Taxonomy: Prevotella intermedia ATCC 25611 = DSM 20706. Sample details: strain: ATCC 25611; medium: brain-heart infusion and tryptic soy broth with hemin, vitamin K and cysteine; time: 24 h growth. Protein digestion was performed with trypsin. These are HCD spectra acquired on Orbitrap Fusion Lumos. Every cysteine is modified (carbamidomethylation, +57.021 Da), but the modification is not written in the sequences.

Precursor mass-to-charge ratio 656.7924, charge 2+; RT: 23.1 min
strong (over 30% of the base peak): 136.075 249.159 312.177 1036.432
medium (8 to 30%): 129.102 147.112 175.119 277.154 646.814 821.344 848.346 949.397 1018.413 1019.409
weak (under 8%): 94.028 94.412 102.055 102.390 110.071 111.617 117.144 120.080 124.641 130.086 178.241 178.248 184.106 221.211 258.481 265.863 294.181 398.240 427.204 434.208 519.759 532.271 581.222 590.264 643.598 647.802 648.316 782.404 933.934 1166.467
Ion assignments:
m/z 175.119: y1
m/z 312.177: y2
m/z 427.204: y3
m/z 590.264: y4
m/z 848.346: y6
m/z 949.397: y7
m/z 1036.432: y8
m/z 277.154: b2
m/z 1018.413: y8-H2O
m/z 1019.409: y8-NH3
m/z 249.159: a2
m/z 102.055: imm E
m/z 110.071: imm H
m/z 136.075: imm Y
Best candidate: YISTEEYN[Deamidated]HR - confident
Mods: deamidation on N8; Elemental formula: C57H81N15O21; Monoisotopic mass: 1311.5731 Da; Precursor mass error: -2.2 ppm; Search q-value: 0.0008; Protein match: Isoleucine--tRNA ligase (ileS, A0A2D3L9S9); Protein's organism: Prevotella intermedia; Stretches of unproven order: Y1-I2